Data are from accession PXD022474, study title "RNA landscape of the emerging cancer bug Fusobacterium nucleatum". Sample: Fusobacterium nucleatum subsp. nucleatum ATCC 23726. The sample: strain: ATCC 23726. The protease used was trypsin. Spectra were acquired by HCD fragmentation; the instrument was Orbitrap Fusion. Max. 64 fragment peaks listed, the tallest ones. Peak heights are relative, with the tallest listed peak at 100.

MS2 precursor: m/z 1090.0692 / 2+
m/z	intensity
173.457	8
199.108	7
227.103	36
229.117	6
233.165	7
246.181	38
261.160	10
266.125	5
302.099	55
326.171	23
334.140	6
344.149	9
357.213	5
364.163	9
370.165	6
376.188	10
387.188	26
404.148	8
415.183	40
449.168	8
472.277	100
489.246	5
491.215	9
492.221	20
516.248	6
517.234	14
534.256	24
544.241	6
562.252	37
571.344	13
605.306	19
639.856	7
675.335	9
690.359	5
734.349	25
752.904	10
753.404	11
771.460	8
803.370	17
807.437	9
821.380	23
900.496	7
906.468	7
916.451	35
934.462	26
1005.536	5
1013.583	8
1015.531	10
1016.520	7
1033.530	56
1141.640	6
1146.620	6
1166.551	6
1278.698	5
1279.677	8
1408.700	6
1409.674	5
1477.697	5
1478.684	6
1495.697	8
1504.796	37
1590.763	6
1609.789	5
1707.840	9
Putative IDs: {"ADDLFIPEHQLESIVPEVK": "weak, 50%", "ADDLFLPEHQLESIVPEVK": "weak, 50%"}
Fragment ions, taking the likeliest candidate:
y2	246.181
y4	472.277
y5	571.344
y7	771.460
y8	900.496
y9	1013.583
y10	1141.640
y11	1278.698
y11^2	639.856
y13	1504.796
y13^2	752.904
b3	302.099
b4	415.183
b5	562.252
b6	675.335
b10	1166.551
b13	1495.697
b15	1707.840
y3-H2O	357.213
b5-H2O	544.241
b13-H2O	1477.697
b13-NH3	1478.684
b14-H2O	1590.763
a4	387.188
a5	534.256
int. PE-CO	199.108
int. PE	227.103
int. DL	229.117
int. LF-CO	233.165
int. LF	261.160
int. HQ	266.125
int. VPE	326.171
int. PEH	364.163
int. DLF	376.188
int. DDLF	491.215
int. PEHQ	492.221
int. PEHQL	605.306
int. PEHQLE	734.349
y13^2 iso1	753.404